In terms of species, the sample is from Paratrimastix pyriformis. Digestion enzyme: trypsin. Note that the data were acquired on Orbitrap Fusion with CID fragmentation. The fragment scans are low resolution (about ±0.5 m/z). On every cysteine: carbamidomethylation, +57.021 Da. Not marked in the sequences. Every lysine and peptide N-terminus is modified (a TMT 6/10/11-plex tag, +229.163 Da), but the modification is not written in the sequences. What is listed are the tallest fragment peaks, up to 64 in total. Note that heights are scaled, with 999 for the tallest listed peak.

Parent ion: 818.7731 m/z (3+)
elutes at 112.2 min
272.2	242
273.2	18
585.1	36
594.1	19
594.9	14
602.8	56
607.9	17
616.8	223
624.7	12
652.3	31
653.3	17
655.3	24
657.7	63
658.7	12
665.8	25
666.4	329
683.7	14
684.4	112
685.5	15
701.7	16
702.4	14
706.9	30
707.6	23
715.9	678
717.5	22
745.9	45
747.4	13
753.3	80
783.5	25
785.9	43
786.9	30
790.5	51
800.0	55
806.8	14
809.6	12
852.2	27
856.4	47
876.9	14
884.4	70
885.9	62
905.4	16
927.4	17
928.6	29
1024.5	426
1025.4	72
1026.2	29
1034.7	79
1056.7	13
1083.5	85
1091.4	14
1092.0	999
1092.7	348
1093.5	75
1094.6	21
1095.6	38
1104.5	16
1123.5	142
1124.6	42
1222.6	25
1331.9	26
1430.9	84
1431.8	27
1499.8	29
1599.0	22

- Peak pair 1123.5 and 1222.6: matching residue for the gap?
  They sit 99.1 apart, and that matches valine (V) (residue mass 99.1).

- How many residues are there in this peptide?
  Its length is 20 residues.

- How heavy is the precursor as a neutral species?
  The expression (m/z − 1.00728) × 3 evaluates to 2453.297 Da.

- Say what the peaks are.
  1092.0 [b(18)²⁺], 715.9 [b(11)²⁺], 1024.5 [y(9)], 666.4 [b(10)²⁺], 272.2 [y(2)], 616.8 [b(9)²⁺], 1123.5 [y(10)], 684.4 [b(4)], 1083.5 [b(18)-H2O²⁺ or b(18)-NH3²⁺], 1430.9 [b(11)], 1034.7 [b(17)²⁺], 1025.4 [y(9) M+1], 885.9 [y(16)²⁺], 602.8 [y(11)-H2O²⁺], 800.0 [b(13)²⁺], 856.4 [y(7)], 785.9 [y(14)²⁺], 1124.6 [y(10) M+1], 1095.6 [b(8)], 928.6 [b(15)²⁺], 1431.8 [b(11) M+1], 1331.9 [b(10)], 1222.6 [y(11)], 783.5 [b(5)], 1599.0 [b(13)], 927.4 [y(8)], 685.5 [b(4) M+1]

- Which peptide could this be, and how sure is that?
  1. LILDVTPNHVVPAPCPDDPR (99%)

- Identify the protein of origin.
  Glycosyl hydrolase family 13 catalytic domain-containing protein (PAPYR_4232, A0ABQ8UQ42), residues 127 to 146.

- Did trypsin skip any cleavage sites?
  Zero.